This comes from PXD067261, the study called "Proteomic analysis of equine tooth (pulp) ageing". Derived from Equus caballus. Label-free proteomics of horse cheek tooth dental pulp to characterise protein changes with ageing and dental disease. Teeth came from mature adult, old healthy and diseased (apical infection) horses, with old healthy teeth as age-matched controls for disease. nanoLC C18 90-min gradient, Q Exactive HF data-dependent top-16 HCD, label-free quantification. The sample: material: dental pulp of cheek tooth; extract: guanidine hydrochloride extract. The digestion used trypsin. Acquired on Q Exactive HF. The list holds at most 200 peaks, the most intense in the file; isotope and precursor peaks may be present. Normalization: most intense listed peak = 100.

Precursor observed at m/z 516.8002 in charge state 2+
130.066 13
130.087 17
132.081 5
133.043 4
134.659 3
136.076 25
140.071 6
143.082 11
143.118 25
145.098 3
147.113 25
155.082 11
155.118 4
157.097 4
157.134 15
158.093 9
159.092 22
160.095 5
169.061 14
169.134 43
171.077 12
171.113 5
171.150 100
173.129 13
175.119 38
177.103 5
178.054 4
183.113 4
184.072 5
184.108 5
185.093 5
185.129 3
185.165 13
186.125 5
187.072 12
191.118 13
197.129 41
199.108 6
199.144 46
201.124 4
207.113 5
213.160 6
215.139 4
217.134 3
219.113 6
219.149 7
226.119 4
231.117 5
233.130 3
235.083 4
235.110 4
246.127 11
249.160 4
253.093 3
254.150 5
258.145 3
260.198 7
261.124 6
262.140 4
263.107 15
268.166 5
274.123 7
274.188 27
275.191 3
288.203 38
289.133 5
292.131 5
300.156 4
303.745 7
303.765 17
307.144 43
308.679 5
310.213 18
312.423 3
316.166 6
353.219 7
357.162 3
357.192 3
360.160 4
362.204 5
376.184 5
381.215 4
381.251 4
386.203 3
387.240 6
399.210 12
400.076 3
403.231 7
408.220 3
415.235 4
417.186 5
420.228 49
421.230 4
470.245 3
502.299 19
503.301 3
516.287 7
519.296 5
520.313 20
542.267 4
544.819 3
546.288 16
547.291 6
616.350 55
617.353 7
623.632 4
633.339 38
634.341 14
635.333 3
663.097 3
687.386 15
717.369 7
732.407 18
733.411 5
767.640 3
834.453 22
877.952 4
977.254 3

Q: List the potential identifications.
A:
  VVFAPVIC[+57.0215]K: 99%

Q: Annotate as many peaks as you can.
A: y1 = 147.11, y2 = 307.14, y3 = 420.23, y4 = 519.30, y5 = 616.35, y5^2+ = 308.68, y6 = 687.39, y7 = 834.45, b2 = 199.14, y1-17 = 130.09, y2-18 = 289.13, a2 = 171.15, internal APV = 268.17, internal PVI = 310.21, internal FAP = 316.17, internal APVI = 381.25, internal VFAP = 415.24, internal PVIC[+57.0215] = 470.25, immonium C(cam) = 133.04, y3 isotope = 421.23, y5 isotope = 617.35
Likely interfering peptide: EGLVMVEVR [z=2] - y1 = 175.12, b2 = 187.07, y2 = 274.19, b3 = 300.16, y3 = 403.23, y4 = 502.30, y5 = 633.34, y6 = 732.41